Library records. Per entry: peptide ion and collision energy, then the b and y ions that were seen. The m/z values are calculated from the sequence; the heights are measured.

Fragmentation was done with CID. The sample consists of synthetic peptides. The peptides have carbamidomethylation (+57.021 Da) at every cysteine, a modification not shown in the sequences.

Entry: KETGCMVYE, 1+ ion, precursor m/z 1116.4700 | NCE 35
[359.193 2] b3
[576.245 7] b5
[707.285 18] b6
[758.285 1] y6
[806.354 98] b7
[859.332 11] y7
[969.417 100] b8
[988.375 6] y8

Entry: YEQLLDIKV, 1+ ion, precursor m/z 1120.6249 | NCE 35
[359.265 5] y3
[421.172 15] b3
[474.292 8] y4
[534.256 19] b4
[587.376 6] y5
[647.340 29] b5
[700.460 11] y6
[762.367 100] b6
[828.519 11] y7
[875.451 72] b7
[957.562 2] y8
[1003.546 23] b8

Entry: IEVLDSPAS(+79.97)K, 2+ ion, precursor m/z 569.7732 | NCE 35
[243.134 75] b2
[314.111 5] y2
[342.202 42] b3
[385.148 3] y3
[399.176 8] y7++
[448.710 13] y8++
[455.286 24] b4
[482.201 14] y4
[513.231 3] y9++
[657.345 6] b6
[684.260 43] y6
[754.398 2] b7
[797.344 54] y7
[825.435 1] b8
[896.412 100] y8
[992.434 2] b9
[1025.455 5] y9

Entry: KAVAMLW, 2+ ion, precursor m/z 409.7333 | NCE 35
[205.097 46] y1
[299.208 7] b3
[318.181 30] y2
[370.245 6] b4
[449.222 5] y3
[501.285 33] b5
[520.259 7] y4
[614.369 100] b6
[619.327 1] y5

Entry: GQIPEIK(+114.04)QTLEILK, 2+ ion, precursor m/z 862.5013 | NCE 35
[299.171 1] b3
[373.281 1] y3
[502.324 2] y4
[600.372 1] y9++
[615.408 1] y5
[638.351 2] b6
[713.419 100] y11++
[716.455 2] y6
[769.961 7] y12++
[844.514 4] y7
[1086.652 4] y8
[1199.736 2] y9
[1222.679 1] b10
[1425.831 11] y11
[1464.806 1] b12

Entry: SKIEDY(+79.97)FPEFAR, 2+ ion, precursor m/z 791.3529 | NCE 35
[246.156 3] y2
[329.218 15] b3
[393.224 18] y3
[458.261 11] b4
[522.267 7] y4
[573.288 47] b5
[619.320 75] y5
[683.789 8] y10++
[747.837 11] y11++
[766.388 45] y6
[816.318 9] b6
[963.386 36] b7
[1009.418 100] y7
[1060.439 3] b8
[1124.445 66] y8
[1189.481 15] b9
[1253.487 14] y9
[1336.550 10] b10
[1366.572 61] y10
[1407.587 7] b11

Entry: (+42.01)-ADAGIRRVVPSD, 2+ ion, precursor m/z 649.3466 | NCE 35
[300.119 2] b3
[318.130 8] y3
[357.140 1] b4
[391.717 3] b7++
[417.198 2] y4
[441.251 3] b8++
[490.785 8] b9++
[499.791 1] y9++
[535.309 100] y10++
[582.828 6] b11++
[592.823 2] y11++
[626.326 1] b6
[672.367 2] y6

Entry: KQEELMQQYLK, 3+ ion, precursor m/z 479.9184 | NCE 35
[147.113 10] y1
[257.161 1] b2
[258.127 3] b4++
[260.197 12] y2
[276.163 3] y4++
[314.669 9] b5++
[340.192 29] y5++
[380.189 46] b6++
[386.203 4] b3
[405.713 50] y6++
[423.260 15] y3
[444.218 29] b7++
[462.255 19] y7++
[508.247 9] b8++
[515.246 23] b4
[526.776 4] y8++
[551.319 42] y4
[589.779 23] b9++
[591.297 9] y9++
[628.330 94] b5
[646.321 100] b10++
[655.326 1] y10++
[679.377 99] y5
[759.371 22] b6
[810.418 17] y6
[887.429 3] b7

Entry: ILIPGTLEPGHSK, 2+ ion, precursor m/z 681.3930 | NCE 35
[227.175 9] b2
[340.259 6] b3
[511.767 100] y10++
[525.278 11] y5
[568.309 28] y11++
[595.381 1] b6
[654.321 4] y6
[708.465 1] b7
[767.405 3] y7
[837.508 5] b8
[868.452 2] y8
[925.474 2] y9
[1022.527 55] y10
[1135.611 2] y11